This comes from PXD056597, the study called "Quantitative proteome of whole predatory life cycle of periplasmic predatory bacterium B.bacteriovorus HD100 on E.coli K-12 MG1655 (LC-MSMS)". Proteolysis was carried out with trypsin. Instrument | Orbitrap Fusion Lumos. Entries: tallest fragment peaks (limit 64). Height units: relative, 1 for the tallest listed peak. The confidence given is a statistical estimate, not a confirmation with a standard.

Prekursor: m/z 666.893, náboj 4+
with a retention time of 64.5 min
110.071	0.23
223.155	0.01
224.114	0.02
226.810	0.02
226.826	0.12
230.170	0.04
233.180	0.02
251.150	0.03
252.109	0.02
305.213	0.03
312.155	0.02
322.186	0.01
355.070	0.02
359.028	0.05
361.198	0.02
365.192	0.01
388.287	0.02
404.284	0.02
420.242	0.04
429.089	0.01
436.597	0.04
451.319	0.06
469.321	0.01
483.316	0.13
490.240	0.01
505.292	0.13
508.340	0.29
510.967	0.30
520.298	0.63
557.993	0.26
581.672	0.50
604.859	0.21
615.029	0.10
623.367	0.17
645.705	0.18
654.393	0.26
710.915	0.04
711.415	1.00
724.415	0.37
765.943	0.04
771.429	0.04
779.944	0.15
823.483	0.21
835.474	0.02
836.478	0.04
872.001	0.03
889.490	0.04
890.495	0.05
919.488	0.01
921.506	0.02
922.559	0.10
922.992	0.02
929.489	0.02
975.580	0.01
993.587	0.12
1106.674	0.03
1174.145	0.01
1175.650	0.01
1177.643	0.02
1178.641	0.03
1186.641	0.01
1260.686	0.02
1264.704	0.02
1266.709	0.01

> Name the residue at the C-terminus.
Lysine [K].

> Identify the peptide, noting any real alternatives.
{"[+304.2071]-DLK[+304.2071]ENVNHLAVVTDGK[+304.2071]": "confident"}

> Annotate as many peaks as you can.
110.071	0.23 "Imm-H"
223.155	0.01 "internal HL-CO"
224.114	0.02 "internal NH-CO"
226.810	0.02 "?"
226.826	0.12 "?"
230.170	0.04 "?"
233.180	0.02 "?"
251.150	0.03 "internal HL"
252.109	0.02 "internal NH"
305.213	0.03 "cleaved tag"
312.155	0.02 "?"
322.186	0.01 "internal HLA"
355.070	0.02 "?"
359.028	0.05 "?"
361.198	0.02 "?"
365.192	0.01 "internal NHL"
388.287	0.02 "?"
404.284	0.02 "?"
420.242	0.04 "b1"
429.089	0.01 "?"
436.597	0.04 "?"
451.319	0.06 "y1"
469.321	0.01 "?"
483.316	0.13 "b3++"
490.240	0.01 "?"
505.292	0.13 "?"
508.340	0.29 "y2"
510.967	0.30 "?"
520.298	0.63 "b8+++"
557.993	0.26 "b9+++"
581.672	0.50 "b10+++"
604.859	0.21 "b5++"
615.029	0.10 "?"
623.367	0.17 "y3"
645.705	0.18 "?"
654.393	0.26 "b6++"
710.915	0.04 "?"
711.415	1.00 "b7++"
724.415	0.37 "y4"
765.943	0.04 "?"
771.429	0.04 "b8-NH3++"
779.944	0.15 "b8++"
823.483	0.21 "y5"
835.474	0.02 "?"
836.478	0.04 "b9++"
872.001	0.03 "b10++"
889.490	0.04 "?"
890.495	0.05 "?"
919.488	0.01 "?"
921.506	0.02 "?"
922.559	0.10 "y6"
922.992	0.02 "?"
929.489	0.02 "?"
975.580	0.01 "y7-H2O"
993.587	0.12 "y7"
1106.674	0.03 "y8"
1174.145	0.01 "?"
1175.650	0.01 "?"
1177.643	0.02 "?"
1178.641	0.03 "?"
1186.641	0.01 "?"
1260.686	0.02 "?"
1264.704	0.02 "?"
1266.709	0.01 "?"

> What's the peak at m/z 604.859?
That peak, m/z 604.859, is b5++: the first 5 residues (DLKEN), charge 2+.

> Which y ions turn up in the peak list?
y1, y2, y3, y4, y5, y6, y7 and y8.